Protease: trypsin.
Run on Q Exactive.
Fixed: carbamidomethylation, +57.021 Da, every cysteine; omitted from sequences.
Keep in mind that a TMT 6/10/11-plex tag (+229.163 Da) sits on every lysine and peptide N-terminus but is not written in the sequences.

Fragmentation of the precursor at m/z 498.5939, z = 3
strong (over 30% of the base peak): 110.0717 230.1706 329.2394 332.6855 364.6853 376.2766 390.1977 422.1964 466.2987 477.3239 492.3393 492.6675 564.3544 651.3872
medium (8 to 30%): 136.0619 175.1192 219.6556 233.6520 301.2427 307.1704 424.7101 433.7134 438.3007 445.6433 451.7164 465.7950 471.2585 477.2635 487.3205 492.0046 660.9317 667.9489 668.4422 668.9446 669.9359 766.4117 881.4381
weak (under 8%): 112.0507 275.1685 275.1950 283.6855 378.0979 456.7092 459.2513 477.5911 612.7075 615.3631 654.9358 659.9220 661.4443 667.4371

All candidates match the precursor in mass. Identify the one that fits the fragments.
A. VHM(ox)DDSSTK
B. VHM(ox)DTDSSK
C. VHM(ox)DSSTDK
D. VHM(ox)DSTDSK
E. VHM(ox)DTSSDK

A, which is VHM(ox)DDSSTK. Matched b and y ions by option: 12 for A, 8 for B, 9 for C, 8 for D and 8 for E.

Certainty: 0.99
Peak labels: 376.2766 (y1), 477.3239 (y2), 564.3544 (y3), 651.3872 (y4), 766.4117 (y5), 881.4381 (y6), 329.2394 (b1), 466.2987 (b2), 233.6520 (b2^2), 307.1704 (b3^2), 364.6853 (b4^2), 422.1964 (b5^2), 456.7092 (b6-18^2), 301.2427 (a1), 438.3007 (a2), 477.2635 (p-64^3), 378.0979 (int. M(ox)DD), 110.0717 (H immonium), 230.1706 (whole tag)